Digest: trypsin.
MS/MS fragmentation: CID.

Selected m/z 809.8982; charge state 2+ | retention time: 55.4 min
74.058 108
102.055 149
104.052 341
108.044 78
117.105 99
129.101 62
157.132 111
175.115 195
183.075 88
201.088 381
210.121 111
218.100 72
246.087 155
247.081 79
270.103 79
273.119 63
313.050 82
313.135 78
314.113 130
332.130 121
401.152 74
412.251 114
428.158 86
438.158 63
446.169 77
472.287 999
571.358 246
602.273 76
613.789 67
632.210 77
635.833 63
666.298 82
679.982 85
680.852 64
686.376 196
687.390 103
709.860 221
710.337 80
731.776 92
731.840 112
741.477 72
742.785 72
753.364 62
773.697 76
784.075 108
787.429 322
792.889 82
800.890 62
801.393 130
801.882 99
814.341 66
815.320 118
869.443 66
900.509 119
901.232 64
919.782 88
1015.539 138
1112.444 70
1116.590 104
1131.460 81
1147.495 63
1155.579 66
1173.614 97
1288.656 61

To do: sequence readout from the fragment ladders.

Precursor m/z 809.8982 at 2+ works out to 1617.782 Da neutral mass.

Take water plus a proton (19.018) as the start and read the y series from the C-terminus:
y1 175.115: +156.097 = R
y? 472.287: +297.172 = unidentified residues
y? 571.358: +99.071 = V
y? 686.376: +115.018 = D
y? 787.429: +101.053 = T
y? 900.509: +113.080 = L/I
y? 1015.539: +115.030 = D
y? 1116.590: +101.051 = T
y? 1173.614: +57.024 = G
Final y -> MH+: 445.18 = unidentified residues

With a proton (1.007) as the starting point, the b ladder from the N-terminus reads:
b2 201.088: +200.081 = a mass that would fit A + E
b3 332.130: +131.042 = M
b4 446.169: +114.039 = N
b? 1147.495: +701.326 = unidentified residues

Together the steps give [200.081 Da]MNGTDLTDV[297.172 Da]R, with each open stretch written as its mass. L is written for L/I.

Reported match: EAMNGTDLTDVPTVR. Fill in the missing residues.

200.081: EA, 200.080 by calculation
297.172: PTV, 297.169 by calculation
Calculated mass 1617.767 Da; observed 1617.782 Da.

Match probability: 0.99
Annotated peaks: 175.115 = y1, 472.287 = y4, 571.358 = y5, 686.376 = y6, 787.429 = y7, 900.509 = y8, 1015.539 = y9, 1116.590 = y10, 1173.614 = y11, 709.860 = y13²⁺, 201.088 = b2, 332.130 = b3, 446.169 = b4, 1147.495 = b11, 1155.579 = y11-H2O, 183.075 = b2-H2O, 314.113 = b3-H2O, 428.158 = b4-H2O, 814.341 = b8-H2O, 815.320 = b8-NH3, 102.055 = a1, 800.890 = precursor-H2O²⁺, 801.393 = precursor-NH3²⁺, 273.119 = int. NGT, 104.052 = immonium M